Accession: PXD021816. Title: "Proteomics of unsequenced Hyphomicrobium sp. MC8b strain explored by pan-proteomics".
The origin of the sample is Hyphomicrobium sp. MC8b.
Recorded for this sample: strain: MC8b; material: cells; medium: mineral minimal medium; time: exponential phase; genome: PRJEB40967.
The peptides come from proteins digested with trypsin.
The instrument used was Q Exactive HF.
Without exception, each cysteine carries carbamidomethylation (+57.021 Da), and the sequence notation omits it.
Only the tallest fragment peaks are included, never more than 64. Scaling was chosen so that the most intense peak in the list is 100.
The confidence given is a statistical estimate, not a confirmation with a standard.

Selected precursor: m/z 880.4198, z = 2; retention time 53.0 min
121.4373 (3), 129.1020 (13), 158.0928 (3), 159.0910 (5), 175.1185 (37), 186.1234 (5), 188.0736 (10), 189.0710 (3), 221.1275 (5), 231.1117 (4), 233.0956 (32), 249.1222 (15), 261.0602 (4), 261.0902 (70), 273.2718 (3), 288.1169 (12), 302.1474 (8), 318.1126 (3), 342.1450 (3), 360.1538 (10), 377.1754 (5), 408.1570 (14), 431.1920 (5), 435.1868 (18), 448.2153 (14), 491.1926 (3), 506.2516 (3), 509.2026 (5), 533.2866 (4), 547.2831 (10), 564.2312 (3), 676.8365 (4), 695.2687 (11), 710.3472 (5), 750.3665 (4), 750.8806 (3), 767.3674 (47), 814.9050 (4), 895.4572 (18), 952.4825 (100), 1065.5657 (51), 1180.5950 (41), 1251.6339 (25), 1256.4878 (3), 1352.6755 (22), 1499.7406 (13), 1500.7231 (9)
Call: MEFTADIGKGYVASDR
Certainty: high, 99%
Competing matches: none
Calculated mass: 1758.8247 Da | Matched intensity: 89% | Cleavages seen: 14 of 15 | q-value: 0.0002 | Order not fixed by the main ion series: S14-D15
Interpreted peaks: y9 952.4825, b2 261.0902, y10 1065.5657, y7 767.3674, y11 1180.5950, y1 175.1185, a2 233.0956, y12 1251.6339, y13 1352.6755, FTAD internal 435.1868, y8 895.4572, FT internal 249.1222, y4 448.2153, b3 408.1570, y14 1499.7406, TAD internal 288.1169, b6 695.2687, y5 547.2831, y3-NH3 360.1538, y4-NH3 431.1920, y6 710.3472, b4 509.2026, y3 377.1754, FT-CO internal 221.1275, GK internal 186.1234, FT-H2O internal 231.1117, y10++ 533.2866, y15++ 814.9050, y14++ 750.3665, y13++ 676.8365, b4-H2O 491.1926, y1-NH3 158.0928